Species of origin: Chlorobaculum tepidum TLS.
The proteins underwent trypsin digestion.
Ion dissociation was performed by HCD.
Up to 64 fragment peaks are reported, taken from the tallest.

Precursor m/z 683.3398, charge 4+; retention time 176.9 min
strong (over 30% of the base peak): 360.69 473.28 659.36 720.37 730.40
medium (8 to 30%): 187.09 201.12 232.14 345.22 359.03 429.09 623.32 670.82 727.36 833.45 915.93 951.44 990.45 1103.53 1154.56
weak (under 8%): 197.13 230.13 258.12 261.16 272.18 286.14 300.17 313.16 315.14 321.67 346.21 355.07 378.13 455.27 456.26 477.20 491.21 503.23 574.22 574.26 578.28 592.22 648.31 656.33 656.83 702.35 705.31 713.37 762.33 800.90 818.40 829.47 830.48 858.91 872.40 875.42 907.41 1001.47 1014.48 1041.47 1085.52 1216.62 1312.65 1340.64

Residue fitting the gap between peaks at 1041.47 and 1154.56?
The interval measures 113.09 and matches leucine or isoleucine (L/I), residue mass 113.08.

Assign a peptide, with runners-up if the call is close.
AAFDQHKNELWLFDDAVAWQLGR
Confidence in the match: 99%

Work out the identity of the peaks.
- y2, 232.14
- y3, 345.22
- y4, 473.28
- y5, 659.36
- y6, 730.40
- y7, 829.47
- b9, 1041.47
- b10, 1154.56
- b11, 1340.64
- b11^2, 670.82
- b12^2, 727.36
- b13^2, 800.90
- b15^2, 915.93
- b16^2, 951.44
- y4-H2O, 455.27
- y4-NH3, 456.26
- y5-NH3^2, 321.67
- y6-NH3, 713.37
- b15-NH3^2, 907.41
- a11, 1312.65
- internal AW-CO, 230.13
- internal AW, 258.12
- internal LF, 261.16
- internal LW-CO, 272.18
- internal DAV, 286.14
- internal LW, 300.17
- internal WQ, 315.14
- internal FDD, 378.13
- internal LFDD, 491.21
Likely interfering peptide: DIDTM(ox)ILDGLIIPGGYGAAK, 3+, precursor 683.69. Ions: y4 346.21, b5 592.22, y7 623.32, b6 705.31, y8 720.37, b7 818.40, y9 833.45, b9 990.45, b10 1103.53, b11 1216.62